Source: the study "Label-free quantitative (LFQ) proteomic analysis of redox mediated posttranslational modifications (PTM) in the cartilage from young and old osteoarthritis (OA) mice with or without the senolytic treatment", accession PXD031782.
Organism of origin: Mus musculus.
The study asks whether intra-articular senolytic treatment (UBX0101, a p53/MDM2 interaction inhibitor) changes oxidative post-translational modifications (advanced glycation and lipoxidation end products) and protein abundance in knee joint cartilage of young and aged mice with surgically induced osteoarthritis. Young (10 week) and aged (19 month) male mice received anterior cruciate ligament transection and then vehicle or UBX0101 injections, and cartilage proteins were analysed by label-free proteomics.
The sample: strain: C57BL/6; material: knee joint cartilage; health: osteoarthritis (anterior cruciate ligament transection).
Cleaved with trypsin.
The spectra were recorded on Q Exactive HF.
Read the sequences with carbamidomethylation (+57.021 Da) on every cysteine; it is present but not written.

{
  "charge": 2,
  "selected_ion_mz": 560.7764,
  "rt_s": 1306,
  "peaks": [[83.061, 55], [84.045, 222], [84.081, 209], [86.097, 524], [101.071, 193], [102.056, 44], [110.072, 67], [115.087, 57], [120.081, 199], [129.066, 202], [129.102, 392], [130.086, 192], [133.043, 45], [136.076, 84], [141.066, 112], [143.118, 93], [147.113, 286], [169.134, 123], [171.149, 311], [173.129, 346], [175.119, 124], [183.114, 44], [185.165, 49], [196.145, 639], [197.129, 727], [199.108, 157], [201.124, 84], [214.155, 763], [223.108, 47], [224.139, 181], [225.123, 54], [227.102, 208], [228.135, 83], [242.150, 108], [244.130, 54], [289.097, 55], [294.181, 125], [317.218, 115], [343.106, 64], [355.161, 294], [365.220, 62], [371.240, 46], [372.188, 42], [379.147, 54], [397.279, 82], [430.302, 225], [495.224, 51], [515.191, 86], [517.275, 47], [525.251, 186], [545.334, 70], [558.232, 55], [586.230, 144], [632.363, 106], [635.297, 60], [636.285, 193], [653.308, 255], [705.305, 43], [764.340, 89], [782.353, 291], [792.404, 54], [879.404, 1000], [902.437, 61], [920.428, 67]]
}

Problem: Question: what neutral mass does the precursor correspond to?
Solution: It comes to 1119.538 Da, via (m/z − 1.00728) × 2.

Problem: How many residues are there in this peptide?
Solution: Its length is 9 residues.

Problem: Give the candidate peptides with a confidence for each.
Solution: QLPEQCAFK
Probability: 0.99

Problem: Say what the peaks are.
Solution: 84.045 E-H2O immonium; 84.081 K-NH3 immonium; 86.097 L/I immonium; 101.071 a1+; 102.056 E immonium; 120.081 F immonium; 129.102 y1-H2O+; 130.086 y1-NH3+; 133.043 C(cam) immonium; 147.113 y1+; 199.108 internal PE-CO; 214.155 a2+; 224.139 b2-H2O+; 225.123 b2-NH3+; 227.102 internal PE; 242.150 b2+; 289.097 internal QC; 294.181 y2+; 355.161 internal PEQ; 365.220 y3+; 379.147 internal CAF; 515.191 internal PEQC; 525.251 y4+; 586.230 internal PEQCA; 636.285 y5-NH3+; 653.308 y5+; 764.340 y6-H2O+; 782.353 y6+; 879.404 y7+

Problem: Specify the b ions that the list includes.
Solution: b2.

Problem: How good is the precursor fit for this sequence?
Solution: Error 0.0 ppm vs. calculated m/z 560.7764.

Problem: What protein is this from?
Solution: Cathelicidin antimicrobial peptide (Camp, P51437), residues 89 to 97 (not unique: other genes encoding it, 1).